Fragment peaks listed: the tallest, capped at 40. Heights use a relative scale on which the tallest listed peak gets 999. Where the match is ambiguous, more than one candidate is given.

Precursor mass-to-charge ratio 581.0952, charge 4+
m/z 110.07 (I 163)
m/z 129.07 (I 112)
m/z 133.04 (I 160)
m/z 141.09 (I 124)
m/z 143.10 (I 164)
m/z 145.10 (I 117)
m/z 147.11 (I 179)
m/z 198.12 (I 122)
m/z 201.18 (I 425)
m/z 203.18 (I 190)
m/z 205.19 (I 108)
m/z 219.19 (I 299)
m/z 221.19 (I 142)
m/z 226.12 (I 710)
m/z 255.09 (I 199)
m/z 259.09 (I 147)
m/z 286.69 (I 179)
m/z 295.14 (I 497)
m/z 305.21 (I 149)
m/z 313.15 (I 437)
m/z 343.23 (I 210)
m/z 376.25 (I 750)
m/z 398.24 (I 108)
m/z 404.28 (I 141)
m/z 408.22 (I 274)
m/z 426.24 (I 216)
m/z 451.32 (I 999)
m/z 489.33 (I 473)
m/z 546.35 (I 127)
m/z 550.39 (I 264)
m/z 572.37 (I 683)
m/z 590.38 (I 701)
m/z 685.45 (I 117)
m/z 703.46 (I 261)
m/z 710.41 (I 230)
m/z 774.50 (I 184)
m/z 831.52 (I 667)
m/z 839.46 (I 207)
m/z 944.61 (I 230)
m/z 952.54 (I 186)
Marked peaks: 451.32 y1 +K[+304.2054], 550.39 y2 +V, 710.41 y3 +C[+57.0215], 839.46 y4 +E, 952.54 y5 +I, 376.25 b1 +[+304.2054]-A, 489.33 b2 +I, 590.38 b3 +T, 703.46 b4 +I, 774.50 b5 +A, 831.52 b6 +G, 944.61 b7 +I, 572.37 b3-H2O, 685.45 b4-H2O, 129.07 int AG, 198.12 int PQ-CO, 226.12 int PQ, 295.14 int PQS-H2O, 313.15 int PQS, 426.24 int IPQS, 133.04 C(cam) immonium
Top candidate: [+304.2054]-AITIAGIPQSIIEC[+57.0215]VK[+304.2054], probability 99%
Modified residues: an iTRAQ 8-plex tag on the N-terminus, carbamidomethylation on C14 and an iTRAQ 8-plex tag on K16; Formula: C90[13C]14H181N25[15N]2O29S; Theoretical neutral mass: 2320.3650 Da; Mass error: -5.7 ppm; Explained intensity: 70%; Cleavages seen: 12 of 15; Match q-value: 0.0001; Protein match: Poly(rC)-binding protein 2 (PCBP2, Q15366); Taxon: Homo sapiens; Observed mass: 2320.352 Da; Residues the ladder does not order: P8-I11

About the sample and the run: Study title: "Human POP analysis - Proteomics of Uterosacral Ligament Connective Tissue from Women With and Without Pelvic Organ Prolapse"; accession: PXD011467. Sample origin: Homo sapiens. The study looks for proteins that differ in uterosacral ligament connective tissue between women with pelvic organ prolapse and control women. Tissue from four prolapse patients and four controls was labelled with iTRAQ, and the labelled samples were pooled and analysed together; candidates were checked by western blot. Sample details: material: uterosacral ligament connective tissue. Peptides were generated by digestion with trypsin. Instrument | Q Exactive.